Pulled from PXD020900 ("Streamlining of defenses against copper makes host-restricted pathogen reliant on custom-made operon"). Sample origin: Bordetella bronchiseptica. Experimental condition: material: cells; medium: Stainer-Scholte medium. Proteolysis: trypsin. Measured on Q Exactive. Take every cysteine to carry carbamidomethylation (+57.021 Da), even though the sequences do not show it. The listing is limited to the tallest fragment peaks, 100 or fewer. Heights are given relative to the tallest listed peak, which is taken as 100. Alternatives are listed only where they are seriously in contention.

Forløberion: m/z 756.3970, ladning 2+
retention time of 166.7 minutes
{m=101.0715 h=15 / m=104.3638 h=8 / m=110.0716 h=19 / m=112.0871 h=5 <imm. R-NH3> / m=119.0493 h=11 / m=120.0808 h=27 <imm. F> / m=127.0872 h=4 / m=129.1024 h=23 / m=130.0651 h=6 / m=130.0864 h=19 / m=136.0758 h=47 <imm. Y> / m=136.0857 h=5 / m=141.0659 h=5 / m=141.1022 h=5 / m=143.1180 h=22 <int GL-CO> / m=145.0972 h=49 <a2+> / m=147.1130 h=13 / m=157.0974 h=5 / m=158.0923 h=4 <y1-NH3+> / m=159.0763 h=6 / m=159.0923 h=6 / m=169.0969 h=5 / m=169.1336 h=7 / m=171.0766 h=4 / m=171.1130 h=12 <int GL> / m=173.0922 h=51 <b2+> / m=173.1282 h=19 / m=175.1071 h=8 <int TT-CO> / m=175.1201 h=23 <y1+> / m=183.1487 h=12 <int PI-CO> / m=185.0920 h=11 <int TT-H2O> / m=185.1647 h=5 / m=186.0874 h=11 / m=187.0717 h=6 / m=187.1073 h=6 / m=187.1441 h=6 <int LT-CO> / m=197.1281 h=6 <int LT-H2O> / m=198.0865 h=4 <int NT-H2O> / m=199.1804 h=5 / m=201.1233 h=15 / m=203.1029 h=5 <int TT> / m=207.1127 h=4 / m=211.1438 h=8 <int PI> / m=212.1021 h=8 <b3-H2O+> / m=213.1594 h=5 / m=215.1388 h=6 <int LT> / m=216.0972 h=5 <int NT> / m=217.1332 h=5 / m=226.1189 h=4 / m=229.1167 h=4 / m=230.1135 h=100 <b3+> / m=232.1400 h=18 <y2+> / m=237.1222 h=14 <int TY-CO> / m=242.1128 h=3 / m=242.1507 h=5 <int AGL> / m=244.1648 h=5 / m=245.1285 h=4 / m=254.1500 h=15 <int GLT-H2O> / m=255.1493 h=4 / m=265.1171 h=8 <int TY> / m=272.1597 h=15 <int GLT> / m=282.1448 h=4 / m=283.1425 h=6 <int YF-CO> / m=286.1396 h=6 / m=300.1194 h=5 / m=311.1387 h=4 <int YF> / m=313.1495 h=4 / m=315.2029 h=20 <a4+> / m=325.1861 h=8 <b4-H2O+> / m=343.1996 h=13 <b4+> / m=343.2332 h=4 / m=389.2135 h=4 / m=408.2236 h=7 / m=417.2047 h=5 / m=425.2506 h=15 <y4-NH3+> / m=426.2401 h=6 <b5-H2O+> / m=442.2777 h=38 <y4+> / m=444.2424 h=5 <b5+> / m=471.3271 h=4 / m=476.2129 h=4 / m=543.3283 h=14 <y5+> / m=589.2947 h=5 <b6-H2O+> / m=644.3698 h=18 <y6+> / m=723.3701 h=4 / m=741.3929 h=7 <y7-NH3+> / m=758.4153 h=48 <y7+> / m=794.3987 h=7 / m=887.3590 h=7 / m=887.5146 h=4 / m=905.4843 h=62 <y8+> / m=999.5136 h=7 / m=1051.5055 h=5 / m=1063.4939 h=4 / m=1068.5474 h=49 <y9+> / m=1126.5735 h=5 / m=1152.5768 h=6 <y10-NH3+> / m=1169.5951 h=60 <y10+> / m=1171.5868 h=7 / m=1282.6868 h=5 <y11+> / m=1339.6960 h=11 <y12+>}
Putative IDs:
1) TAGLTYFNTTPIGR: secure
Mass error: +1.0 ppm
Explained intensity: 71%
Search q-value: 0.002
Protein: Argininosuccinate synthase (argG, Q7WKW7)
Observed mass: 1510.779 Da
Cleavage: one end was not made by the enzyme
Stretches of unproven order: T1-A2, P11-I12